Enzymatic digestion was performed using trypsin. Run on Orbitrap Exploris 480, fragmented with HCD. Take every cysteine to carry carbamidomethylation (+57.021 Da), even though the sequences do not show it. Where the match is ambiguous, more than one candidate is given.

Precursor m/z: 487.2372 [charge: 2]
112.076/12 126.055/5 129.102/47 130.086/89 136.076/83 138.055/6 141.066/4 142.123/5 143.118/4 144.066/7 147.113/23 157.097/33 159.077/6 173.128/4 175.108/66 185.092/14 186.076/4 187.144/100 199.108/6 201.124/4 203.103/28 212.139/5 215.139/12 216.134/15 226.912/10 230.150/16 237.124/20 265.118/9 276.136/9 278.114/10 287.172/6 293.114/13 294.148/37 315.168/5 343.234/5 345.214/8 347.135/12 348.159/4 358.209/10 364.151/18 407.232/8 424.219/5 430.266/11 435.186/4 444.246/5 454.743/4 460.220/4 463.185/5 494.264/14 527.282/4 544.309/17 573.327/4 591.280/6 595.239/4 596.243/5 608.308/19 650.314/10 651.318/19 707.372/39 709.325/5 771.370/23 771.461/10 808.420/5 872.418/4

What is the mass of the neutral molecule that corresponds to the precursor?
972.460 Da, found by subtracting 1.00728 from the m/z and multiplying the difference by 2.

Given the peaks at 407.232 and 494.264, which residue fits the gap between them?
gap=87.032; residue=serine (S); residue mass=87.032

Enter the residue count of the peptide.
8 residues.

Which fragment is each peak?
[(147.113, "y1"), (294.148, "y2"), (407.232, "y3"), (494.264, "y4"), (608.308, "y5"), (771.370, "y6"), (872.418, "y7"), (203.103, "b2"), (129.102, "y1-18"), (130.086, "y1-17"), (230.150, "y2-64"), (276.136, "y2-18"), (343.234, "y3-64"), (430.266, "y4-64"), (544.309, "y5-64"), (591.280, "y5-17"), (707.372, "y6-64"), (808.420, "y7-64"), (185.092, "b2-18"), (348.159, "b3-18"), (463.185, "b4-17"), (175.108, "a2"), (173.128, "internal-SI-28"), (201.124, "internal-SI"), (237.124, "internal-TY-28"), (265.118, "internal-TY"), (278.114, "internal-YN"), (315.168, "internal-NSI"), (136.076, "immonium Y")]

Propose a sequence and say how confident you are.
TTYNSIM[+15.9949]K
Assignment confidence: 0.99

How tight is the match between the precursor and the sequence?
The error is +1.2 ppm relative to the theoretical m/z of 487.2366.

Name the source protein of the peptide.
Beta actin (A4D0I0), residues 277 to 284; number of other genes with the same peptide: 2.

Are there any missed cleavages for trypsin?
None present.